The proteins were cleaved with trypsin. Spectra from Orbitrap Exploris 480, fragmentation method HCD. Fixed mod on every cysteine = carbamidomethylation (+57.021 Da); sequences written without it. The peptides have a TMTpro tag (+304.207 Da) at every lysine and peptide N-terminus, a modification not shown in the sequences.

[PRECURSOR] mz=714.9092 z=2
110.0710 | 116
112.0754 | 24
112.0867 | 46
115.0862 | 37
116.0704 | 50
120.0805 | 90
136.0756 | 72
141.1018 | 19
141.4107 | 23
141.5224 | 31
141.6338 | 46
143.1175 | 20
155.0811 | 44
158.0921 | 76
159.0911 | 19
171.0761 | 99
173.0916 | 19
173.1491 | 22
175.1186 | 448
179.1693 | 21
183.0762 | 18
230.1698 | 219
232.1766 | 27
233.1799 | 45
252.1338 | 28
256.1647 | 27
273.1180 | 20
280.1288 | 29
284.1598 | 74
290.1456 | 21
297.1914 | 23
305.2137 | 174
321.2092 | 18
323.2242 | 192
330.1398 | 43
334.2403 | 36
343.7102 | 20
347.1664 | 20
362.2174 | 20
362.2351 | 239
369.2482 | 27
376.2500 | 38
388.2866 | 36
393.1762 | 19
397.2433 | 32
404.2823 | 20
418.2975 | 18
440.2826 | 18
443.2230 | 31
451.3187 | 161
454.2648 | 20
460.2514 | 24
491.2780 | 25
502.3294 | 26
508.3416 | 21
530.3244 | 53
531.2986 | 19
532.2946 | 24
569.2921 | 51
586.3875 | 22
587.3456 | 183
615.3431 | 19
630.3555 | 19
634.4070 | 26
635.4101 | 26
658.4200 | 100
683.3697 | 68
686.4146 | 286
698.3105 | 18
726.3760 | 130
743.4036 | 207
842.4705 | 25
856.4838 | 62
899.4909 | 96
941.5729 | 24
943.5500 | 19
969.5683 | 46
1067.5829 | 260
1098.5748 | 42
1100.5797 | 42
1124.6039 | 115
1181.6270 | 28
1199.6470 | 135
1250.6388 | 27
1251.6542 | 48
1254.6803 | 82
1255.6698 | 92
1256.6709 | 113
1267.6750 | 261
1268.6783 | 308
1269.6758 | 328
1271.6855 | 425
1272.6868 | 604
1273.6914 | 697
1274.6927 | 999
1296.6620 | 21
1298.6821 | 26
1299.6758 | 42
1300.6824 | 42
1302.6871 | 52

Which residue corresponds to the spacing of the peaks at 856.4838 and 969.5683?
A residue mass of 113.0841, that of leucine or isoleucine (L/I), matches the observed gap of 113.0845.

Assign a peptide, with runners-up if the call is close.
GPAGVP[Oxidation]GLLGDR (0.90)

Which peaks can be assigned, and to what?
y1 175.1186
b5 686.4146
y11 1067.5829
b1 362.2351
y7 743.4036
b4 587.3456
whole tag 305.2137
y7-NH3 726.3760
a5 658.4200
y9 899.4909
y1-NH3 158.0921
internal-P[Oxidation]GL 284.1598
b7 856.4838
b3 530.3244
internal-P[Oxidation]GLLGD 569.2921
R-NH3 immonium 112.0867
b8 969.5683
y3-NH3 330.1398
a1 334.2403
internal-P[Oxidation]GLL 397.2433
y4-NH3 443.2230
a3 502.3294
y8 842.4705
a8 941.5729
y4 460.2514
y2 290.1456
y2-NH3 273.1180
y3 347.1664
internal-P[Oxidation]GLLG 454.2648
y6 630.3555

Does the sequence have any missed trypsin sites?
No missed cleavages.